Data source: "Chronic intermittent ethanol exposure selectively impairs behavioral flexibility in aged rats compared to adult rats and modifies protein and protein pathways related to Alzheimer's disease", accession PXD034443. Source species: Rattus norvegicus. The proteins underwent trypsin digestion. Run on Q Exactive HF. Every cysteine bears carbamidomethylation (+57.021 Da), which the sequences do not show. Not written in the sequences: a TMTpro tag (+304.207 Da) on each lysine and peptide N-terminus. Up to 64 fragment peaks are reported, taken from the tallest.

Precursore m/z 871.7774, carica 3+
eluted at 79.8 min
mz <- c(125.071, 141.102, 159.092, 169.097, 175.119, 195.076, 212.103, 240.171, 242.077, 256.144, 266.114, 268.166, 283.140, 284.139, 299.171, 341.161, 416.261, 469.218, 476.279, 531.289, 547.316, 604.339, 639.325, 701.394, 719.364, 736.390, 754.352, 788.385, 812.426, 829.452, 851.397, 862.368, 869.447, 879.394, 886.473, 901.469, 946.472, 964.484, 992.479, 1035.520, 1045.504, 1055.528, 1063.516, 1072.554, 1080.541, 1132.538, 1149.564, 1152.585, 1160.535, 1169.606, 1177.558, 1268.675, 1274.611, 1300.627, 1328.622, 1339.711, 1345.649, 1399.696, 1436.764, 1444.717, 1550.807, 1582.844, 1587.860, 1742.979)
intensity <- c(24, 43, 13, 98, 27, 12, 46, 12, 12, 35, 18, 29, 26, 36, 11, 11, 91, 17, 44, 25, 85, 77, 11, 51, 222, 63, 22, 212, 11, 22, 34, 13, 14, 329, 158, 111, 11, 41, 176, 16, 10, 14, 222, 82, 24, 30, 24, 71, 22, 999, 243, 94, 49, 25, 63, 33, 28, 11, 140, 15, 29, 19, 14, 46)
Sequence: GNAGDCLANPAVPWGQGIDIQR
Conf.: 99%
Mods: only the fixed ones | Precursor mass error: +0.5 ppm | Share of listed intensity explained: 86% | Residues the ladder does not order: G1-N2, G17-I18, I20-Q21
Labelled peaks: y1 (175.119), y3 (416.261), y4 (531.289), y6 (701.394), y7 (829.452), y8 (886.473), y9 (1072.554), y10 (1169.606), y11 (1268.675), y12 (1339.711), y13 (1436.764), y14 (1550.807), b2 (476.279), b3 (547.316), b4 (604.339), b5 (719.364), b6 (879.394), b7 (992.479), b8 (1063.516), b9 (1177.558), b10 (1274.611), b11 (1345.649), b12 (1444.717), y7-NH3 (812.426), y8-NH3 (869.447), y9-NH3 (1055.528), y10-NH3 (1152.585), b6-NH3 (862.368), b8-H2O (1045.504), b9-NH3 (1160.535), b11-NH3 (1328.622), a6 (851.397), a7 (964.484), a8 (1035.520), a9 (1149.564), internal PA-CO (141.102), internal PA (169.097), internal NP (212.103), internal PW-CO (256.144), internal PAV (268.166), internal ANP (283.140), internal PW (284.139), internal LAN (299.171), internal PWG (341.161), internal PWGQ (469.218), internal PWGQGI (639.325), imm. W (159.092)